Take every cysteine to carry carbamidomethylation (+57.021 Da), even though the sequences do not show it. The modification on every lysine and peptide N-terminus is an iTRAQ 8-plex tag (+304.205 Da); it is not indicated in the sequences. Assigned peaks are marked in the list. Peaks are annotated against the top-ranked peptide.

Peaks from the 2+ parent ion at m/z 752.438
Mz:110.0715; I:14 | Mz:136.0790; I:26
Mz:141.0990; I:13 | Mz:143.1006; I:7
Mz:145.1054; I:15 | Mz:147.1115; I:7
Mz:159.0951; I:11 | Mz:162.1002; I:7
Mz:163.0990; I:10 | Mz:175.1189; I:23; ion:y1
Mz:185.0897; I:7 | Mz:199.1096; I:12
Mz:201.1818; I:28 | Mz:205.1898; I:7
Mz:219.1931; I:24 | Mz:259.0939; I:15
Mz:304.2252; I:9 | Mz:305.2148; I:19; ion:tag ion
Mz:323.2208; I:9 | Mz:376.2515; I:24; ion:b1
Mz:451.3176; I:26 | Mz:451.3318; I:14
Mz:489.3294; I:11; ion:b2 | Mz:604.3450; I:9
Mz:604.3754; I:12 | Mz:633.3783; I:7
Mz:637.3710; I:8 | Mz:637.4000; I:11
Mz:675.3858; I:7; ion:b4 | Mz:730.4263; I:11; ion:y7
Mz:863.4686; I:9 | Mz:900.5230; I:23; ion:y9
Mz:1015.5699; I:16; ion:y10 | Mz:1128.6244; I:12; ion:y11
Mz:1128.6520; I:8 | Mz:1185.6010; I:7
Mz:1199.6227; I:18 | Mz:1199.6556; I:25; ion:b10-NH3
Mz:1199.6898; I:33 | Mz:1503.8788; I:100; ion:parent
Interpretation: ALDAVGVANTLR
P(correct): 99%
Close rivals: -
PTMs: only the fixed ones | Chemical formula: C58[13C]7H114N19[15N]O20 | Calculated mass: 1502.8723 Da | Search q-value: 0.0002 | Observed mass: 1502.861 Da | Order taken from the database: G6-L11

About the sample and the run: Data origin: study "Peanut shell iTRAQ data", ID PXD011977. The origin of the sample is Arachis hypogaea. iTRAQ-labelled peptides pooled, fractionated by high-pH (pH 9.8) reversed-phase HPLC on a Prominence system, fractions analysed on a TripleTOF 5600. Experimental condition: run type: fraction series; material: shell; extract: high-pH reversed-phase peptide fraction; itraq channels: mixed treatment conditions. Digestion enzyme: trypsin. The mass spectrometer was TripleTOF 5600.